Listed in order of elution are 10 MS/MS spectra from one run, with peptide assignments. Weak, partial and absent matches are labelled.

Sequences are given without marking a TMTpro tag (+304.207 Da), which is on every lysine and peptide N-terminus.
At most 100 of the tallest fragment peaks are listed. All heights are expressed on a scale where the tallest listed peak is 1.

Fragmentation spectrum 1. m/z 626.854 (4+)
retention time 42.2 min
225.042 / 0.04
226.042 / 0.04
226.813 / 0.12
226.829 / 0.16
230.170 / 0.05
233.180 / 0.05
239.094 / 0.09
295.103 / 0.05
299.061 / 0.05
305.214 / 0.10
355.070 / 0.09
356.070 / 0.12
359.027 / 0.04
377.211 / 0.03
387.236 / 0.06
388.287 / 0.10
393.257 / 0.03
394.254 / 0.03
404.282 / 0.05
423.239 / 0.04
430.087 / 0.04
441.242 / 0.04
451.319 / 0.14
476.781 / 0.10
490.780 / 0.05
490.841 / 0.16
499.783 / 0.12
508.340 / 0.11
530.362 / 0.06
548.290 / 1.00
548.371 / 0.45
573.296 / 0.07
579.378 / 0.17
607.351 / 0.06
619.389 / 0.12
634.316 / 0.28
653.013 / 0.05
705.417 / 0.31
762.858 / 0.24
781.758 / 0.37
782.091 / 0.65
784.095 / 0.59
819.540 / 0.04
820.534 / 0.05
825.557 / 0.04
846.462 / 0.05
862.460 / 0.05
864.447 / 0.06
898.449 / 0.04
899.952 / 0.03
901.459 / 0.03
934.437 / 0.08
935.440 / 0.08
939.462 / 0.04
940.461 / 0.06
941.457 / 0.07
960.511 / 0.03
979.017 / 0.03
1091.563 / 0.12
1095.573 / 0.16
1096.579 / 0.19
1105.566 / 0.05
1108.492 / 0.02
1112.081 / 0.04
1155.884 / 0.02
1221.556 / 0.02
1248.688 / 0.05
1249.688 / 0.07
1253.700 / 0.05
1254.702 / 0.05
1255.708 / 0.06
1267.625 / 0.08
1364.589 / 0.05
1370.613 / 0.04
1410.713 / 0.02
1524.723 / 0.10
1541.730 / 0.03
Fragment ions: 451.32 -> y1 +K | 548.37 -> y2 +P | 490.84 -> y3++ +K | 619.39 -> y6++ +AAD | 705.42 -> y8++ +GD | 377.21 -> b3++ +YRE | 441.24 -> b4++ +Q | 490.78 -> b5++ +V | 1095.57 -> b6 +N(deam) | 548.29 -> b6++ | 1267.63 -> b8 +GD | 634.32 -> b8++ | 1524.72 -> b11 +AAD | 762.86 -> b11++ | 979.02 -> b12++ +K | 653.01 -> b12+++ | 530.36 -> y2-H2O | 607.35 -> b2-NH3 | 864.45 -> b4-NH3 | 305.21 -> tag ion | 1096.58 -> b6 iso1
Likeliest peptide: YREQVN(deam)GDAADKPK, almost certain
Taxon: Bdellovibrio bacteriovorus
Precursor neutral mass: 2503.387 Da

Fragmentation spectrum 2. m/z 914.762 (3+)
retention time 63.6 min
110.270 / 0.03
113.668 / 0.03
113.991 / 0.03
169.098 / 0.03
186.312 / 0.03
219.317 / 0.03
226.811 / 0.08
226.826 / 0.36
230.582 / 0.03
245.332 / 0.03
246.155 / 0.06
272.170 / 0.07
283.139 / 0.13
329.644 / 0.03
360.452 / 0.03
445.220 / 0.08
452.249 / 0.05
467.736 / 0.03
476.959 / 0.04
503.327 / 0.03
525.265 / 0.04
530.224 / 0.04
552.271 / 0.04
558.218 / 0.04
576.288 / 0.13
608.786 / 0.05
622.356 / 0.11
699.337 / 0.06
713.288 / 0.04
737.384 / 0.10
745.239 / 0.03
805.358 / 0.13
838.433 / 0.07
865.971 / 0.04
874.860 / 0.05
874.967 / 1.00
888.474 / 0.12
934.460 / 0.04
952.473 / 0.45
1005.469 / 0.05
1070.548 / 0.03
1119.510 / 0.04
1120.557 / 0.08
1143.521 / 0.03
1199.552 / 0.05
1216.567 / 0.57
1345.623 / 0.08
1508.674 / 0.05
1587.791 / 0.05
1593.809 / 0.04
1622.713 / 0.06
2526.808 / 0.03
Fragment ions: 272.17 -> y2 +PR | 576.29 -> y4 +NW(kyn) | 805.36 -> y6 +ND | 1005.47 -> y8 +SI | 1119.51 -> y9 +N | 1216.57 -> y10 +P | 608.79 -> y10++ | 1345.62 -> y11 +E | 1508.67 -> y12 +Y | 1622.71 -> y13 +N | 452.25 -> b1 +M(ox) | 622.36 -> b3 +GI | 737.38 -> b4 +D | 838.43 -> b5 +T | 952.47 -> b6 +N | 1120.56 -> b8 +PA | 445.22 -> y3-NH3 | 1199.55 -> y10-NH3 | 888.47 -> b6-CH4SO | 934.46 -> b6-H2O | 169.10 -> internal PA | 283.14 -> internal NPA
Likeliest peptide: M(ox)GIDTNPANYEPNSINDNW(kyn)PR, highly likely
Precursor neutral mass: 2741.264 Da

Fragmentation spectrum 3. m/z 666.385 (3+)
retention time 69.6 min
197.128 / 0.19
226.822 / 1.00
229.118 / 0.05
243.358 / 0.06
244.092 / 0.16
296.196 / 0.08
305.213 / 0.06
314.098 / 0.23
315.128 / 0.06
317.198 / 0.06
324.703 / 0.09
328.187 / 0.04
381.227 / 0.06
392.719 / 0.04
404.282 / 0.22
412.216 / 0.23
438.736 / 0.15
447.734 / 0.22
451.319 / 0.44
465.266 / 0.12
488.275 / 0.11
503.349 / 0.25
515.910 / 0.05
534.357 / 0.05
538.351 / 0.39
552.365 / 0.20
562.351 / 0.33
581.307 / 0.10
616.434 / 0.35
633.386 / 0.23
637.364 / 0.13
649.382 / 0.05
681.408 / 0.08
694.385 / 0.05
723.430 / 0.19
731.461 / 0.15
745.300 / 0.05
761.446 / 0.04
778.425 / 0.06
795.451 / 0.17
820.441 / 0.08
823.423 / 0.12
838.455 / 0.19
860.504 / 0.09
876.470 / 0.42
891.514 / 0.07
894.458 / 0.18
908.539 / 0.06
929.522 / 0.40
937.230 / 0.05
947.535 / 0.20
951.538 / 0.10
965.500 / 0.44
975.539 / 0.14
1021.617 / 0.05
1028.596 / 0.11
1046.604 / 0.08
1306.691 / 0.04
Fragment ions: 451.32 -> y1 +K | 538.35 -> y2 +S | 723.43 -> y4 +GQ | 838.46 -> y5 +D | 951.54 -> y6 +I | 404.28 -> b1 +V | 503.35 -> b2 +V | 616.43 -> b3 +I | 731.46 -> b4 +D | 860.50 -> b5 +E | 947.54 -> b6 +S | 1046.60 -> b7 +V | 649.38 -> y3-NH3 | 324.70 -> y3-H2O++ | 820.44 -> y5-H2O | 929.52 -> b6-H2O | 1028.60 -> b7-H2O | 328.19 -> internal VID | 305.21 -> tag ion
Likeliest peptide: VVIDESVIDGQSK, almost certain
Precursor neutral mass: 1996.133 Da

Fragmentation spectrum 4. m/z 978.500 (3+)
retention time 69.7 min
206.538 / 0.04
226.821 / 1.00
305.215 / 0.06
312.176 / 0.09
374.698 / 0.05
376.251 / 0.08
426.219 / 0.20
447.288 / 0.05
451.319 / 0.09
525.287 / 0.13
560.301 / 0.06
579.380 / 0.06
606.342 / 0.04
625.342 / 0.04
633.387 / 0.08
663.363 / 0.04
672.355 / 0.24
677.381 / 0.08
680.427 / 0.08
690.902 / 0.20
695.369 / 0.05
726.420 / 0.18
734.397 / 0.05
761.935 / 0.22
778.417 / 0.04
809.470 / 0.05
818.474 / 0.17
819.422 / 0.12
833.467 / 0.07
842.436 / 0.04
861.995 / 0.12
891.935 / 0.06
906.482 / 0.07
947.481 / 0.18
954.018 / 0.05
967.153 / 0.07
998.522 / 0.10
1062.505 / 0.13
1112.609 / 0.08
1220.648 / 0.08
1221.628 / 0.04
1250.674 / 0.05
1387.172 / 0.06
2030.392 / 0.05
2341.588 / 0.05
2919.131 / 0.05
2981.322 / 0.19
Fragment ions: 451.32 -> y1 +K | 579.38 -> y2 +Q | 680.43 -> y3 +T | 809.47 -> y4 +E | 695.37 -> b3 +DFQ | 842.44 -> b4 +F | 998.52 -> b6 +VG | 1062.51 -> b16++ | 305.22 -> tag ion
Likeliest peptide: DFQFVGIHSNSDETLEETQK as its M+1 isotope, highly likely
Taxon: Bdellovibrio bacteriovorus
Precursor neutral mass: 2932.478 Da (M+1 peak)

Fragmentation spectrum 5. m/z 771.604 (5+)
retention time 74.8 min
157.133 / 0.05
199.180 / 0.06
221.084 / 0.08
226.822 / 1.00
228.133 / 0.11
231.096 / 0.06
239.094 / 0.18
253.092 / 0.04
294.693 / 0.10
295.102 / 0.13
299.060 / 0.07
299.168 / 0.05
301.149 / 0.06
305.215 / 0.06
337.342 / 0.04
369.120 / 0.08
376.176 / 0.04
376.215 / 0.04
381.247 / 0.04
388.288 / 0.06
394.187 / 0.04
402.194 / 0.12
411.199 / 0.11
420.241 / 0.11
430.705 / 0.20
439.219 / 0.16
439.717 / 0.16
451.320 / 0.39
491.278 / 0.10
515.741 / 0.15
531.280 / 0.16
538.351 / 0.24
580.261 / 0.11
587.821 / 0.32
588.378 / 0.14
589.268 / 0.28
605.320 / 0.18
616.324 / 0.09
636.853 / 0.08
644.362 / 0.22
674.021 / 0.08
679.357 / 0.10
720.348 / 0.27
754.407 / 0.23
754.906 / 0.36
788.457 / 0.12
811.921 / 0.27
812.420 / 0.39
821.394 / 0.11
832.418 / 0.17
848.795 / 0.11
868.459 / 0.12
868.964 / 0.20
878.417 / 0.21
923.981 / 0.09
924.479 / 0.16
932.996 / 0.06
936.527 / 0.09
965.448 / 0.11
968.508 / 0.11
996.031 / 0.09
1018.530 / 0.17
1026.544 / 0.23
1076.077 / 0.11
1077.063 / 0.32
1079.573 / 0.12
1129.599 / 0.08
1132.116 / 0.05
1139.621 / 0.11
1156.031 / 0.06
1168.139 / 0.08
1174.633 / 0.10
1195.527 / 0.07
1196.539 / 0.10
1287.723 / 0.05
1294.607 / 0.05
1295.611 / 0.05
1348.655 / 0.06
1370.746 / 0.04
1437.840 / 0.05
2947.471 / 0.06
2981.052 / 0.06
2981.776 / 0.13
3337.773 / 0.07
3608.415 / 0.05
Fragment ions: 451.32 -> y1 +K | 588.38 -> y2 +H | 294.69 -> y2++ | 788.46 -> y4 +AE | 1129.60 -> y7 +GHF | 1370.75 -> y9 +LQ | 754.41 -> y10++ +H | 811.92 -> y11++ +N(deam) | 868.46 -> y12++ +I | 1018.53 -> y15++ +TAQ | 679.36 -> y15+++ | 420.24 -> b1 +D | 491.28 -> b2 +A | 605.32 -> b3 +N | 720.35 -> b4 +D | 821.39 -> b5 +T | 878.42 -> b6 +G | 965.45 -> b7 +S | 1195.53 -> b9 +TE | 1294.61 -> b10 +V | 923.98 -> y13-NH3++ | 299.17 -> internal QVA | 301.15 -> internal TAQ | 305.22 -> tag ion | 754.91 -> y10++ iso1 | 812.42 -> y11++ iso1 | 868.96 -> y12++ iso1 | 924.48 -> y13-NH3++ iso1 | 1196.54 -> b9 iso1 | 1295.61 -> b10 iso1
Likeliest peptide: DANDTGSTEVQVALLTAQIN(deam)HLQGHFAEHK, highly likely
Precursor neutral mass: 3852.984 Da

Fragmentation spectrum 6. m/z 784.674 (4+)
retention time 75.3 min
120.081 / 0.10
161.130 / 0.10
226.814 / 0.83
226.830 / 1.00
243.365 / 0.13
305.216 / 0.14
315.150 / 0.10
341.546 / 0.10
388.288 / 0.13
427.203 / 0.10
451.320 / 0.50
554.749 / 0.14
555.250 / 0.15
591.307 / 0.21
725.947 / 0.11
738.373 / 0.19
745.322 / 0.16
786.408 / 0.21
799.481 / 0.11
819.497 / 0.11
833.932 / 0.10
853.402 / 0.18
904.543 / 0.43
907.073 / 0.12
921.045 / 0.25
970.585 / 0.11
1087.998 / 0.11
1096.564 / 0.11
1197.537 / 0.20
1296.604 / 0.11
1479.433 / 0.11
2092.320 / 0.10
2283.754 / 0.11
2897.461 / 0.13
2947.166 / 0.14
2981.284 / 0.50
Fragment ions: 451.32 -> y1 +K | 904.54 -> y5 | 725.95 -> y7++ +NK | 799.48 -> y8++ +F | 591.31 -> b3 +NN(deam)G | 738.37 -> b4 +F | 853.40 -> b5 +D | 1197.54 -> b9 | 1296.60 -> b10 +V | 120.08 -> imm F | 305.22 -> tag ion
Likeliest peptide: NN(deam)GFDGTDAVLEFNKPEQVK, more likely than not; alternatively N(deam)NGFDGTDAVLEFNKPEQVK, less likely
The peaks do not settle the modification site.
Precursor neutral mass: 3134.667 Da

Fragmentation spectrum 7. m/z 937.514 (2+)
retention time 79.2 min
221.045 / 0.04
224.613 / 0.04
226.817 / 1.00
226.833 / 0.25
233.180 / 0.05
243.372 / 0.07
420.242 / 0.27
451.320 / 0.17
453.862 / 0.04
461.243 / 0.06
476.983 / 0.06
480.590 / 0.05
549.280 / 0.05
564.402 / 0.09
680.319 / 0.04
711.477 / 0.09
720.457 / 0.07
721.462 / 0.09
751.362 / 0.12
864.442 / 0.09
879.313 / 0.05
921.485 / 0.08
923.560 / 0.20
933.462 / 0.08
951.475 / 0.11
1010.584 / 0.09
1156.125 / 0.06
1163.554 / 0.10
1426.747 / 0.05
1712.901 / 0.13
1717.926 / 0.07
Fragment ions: 451.32 -> y1 +K | 564.40 -> y2 +I | 711.48 -> y3 +F | 923.56 -> y5 +PD | 1010.58 -> y6 +S | 420.24 -> b1 +N(deam) | 549.28 -> b2 +E | 680.32 -> b3 +M | 751.36 -> b4 +A | 864.44 -> b5 +L | 951.48 -> b6 +S | 1163.55 -> b8 +PD | 933.46 -> b6-H2O
Likeliest peptide: N(deam)EMALSPDFIK, almost certain
Taxon: Bdellovibrio bacteriovorus
Precursor neutral mass: 1873.013 Da

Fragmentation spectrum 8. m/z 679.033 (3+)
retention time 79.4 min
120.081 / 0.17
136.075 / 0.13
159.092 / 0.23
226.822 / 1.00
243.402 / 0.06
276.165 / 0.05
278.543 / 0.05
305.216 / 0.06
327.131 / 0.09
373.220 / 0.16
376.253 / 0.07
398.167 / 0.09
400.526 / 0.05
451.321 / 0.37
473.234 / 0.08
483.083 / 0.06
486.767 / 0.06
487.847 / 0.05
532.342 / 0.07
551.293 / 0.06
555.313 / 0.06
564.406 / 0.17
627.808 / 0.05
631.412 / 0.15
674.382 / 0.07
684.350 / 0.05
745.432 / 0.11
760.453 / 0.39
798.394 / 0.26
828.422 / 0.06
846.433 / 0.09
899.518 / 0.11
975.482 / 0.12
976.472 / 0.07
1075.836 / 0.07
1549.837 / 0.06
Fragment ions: 276.17 -> y2 +TR | 373.22 -> y3 +P | 674.38 -> y6 +STI | 846.43 -> y8 +GD | 975.48 -> y9 +E | 376.25 -> b1 +A | 532.34 -> b3 +VG | 631.41 -> b4 +V | 760.45 -> b5 +E | 828.42 -> y8-H2O | 159.09 -> imm W | 305.22 -> tag ion
Likeliest peptide: AVGVEWLEGDSTIPTR as its M+1 isotope, almost certain
Precursor neutral mass: 2034.077 Da (M+1 peak)

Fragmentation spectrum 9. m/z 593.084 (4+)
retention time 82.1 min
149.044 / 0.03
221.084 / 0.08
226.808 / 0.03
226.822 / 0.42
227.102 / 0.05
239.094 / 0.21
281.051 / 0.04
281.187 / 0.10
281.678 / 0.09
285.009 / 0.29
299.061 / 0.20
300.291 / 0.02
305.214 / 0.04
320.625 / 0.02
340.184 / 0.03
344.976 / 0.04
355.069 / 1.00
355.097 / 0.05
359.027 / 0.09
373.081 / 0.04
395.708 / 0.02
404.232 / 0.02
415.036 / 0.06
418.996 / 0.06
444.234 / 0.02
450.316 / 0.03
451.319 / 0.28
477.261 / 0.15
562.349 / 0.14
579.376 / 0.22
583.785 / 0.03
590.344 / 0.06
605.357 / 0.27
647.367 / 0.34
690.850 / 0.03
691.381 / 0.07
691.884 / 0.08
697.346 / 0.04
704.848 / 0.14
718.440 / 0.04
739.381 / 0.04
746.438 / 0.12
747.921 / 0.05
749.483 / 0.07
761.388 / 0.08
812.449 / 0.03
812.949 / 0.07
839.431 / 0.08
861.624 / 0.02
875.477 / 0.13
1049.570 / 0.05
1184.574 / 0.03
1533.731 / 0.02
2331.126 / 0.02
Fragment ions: 451.32 -> y1 +K | 579.38 -> y2 +Q | 749.48 -> y4 +GI | 605.36 -> y8++ | 691.38 -> y10++ +GD | 747.92 -> y11++ +I | 812.45 -> y12++ +E | 477.26 -> b2 +GD | 590.34 -> b3 +L | 647.37 -> b4 +G | 746.44 -> b5 +V | 875.48 -> b6 +E | 281.68 -> y2-NH3++ | 562.35 -> a3 | 718.44 -> a5 | 305.21 -> tag ion | 691.88 -> y10++ iso1
Likeliest peptide: GDLGVEIGDPELVGIQK with a sodium ion in place of a proton (+21.982 Da) (unlocalised), highly likely
Precursor neutral mass: 2368.307 Da

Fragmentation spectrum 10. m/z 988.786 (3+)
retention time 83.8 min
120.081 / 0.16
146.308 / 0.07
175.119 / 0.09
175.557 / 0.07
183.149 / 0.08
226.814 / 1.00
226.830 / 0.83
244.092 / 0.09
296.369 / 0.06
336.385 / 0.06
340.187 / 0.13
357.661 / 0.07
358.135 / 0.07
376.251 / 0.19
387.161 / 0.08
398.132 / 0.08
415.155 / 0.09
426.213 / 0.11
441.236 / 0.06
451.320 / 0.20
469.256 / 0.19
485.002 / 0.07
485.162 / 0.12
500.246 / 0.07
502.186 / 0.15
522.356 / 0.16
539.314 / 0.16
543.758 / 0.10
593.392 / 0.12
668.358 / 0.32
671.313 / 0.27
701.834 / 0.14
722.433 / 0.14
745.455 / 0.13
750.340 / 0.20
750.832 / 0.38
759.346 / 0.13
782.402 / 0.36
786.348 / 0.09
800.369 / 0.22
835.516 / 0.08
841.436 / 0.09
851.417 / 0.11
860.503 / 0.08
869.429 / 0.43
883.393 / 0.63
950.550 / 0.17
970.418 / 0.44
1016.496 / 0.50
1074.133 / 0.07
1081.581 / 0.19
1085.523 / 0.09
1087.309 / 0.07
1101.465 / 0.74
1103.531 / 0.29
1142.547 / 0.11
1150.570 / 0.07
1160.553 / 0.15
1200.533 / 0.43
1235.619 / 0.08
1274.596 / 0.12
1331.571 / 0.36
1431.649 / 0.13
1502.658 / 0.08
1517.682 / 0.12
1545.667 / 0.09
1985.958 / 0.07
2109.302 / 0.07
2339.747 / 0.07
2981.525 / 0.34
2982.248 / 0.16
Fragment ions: 175.12 -> y1 +R | 469.26 -> y3 +FF | 671.31 -> y5 +SD | 786.35 -> y6 +D | 883.39 -> y7 +P | 970.42 -> y8 +S | 1101.47 -> y9 +M | 1200.53 -> y10 +V | 376.25 -> b1 +A | 539.31 -> b2 +Y | 668.36 -> b3 +E | 782.40 -> b4 +N | 869.43 -> b5 +S | 1016.50 -> b6 +F | 1103.53 -> b7 +S | 1160.55 -> b8 +G | 1274.60 -> b9 +N | 1517.68 -> b11 +QD | 851.42 -> b5-H2O | 1085.52 -> b7-H2O | 1142.55 -> b8-H2O | 841.44 -> a5 | 244.09 -> internal EN | 358.14 -> internal NQD | 387.16 -> internal SGNQ | 415.16 -> internal GNQD | 120.08 -> imm F
Likeliest peptide: AYENSFSGNQDVM(ox)VMSPDSDFFR as its M+1 isotope, highly likely
Precursor neutral mass: 2963.336 Da (M+1 peak)

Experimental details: The protease used was trypsin. For these measurements the instrument was Orbitrap Fusion Lumos.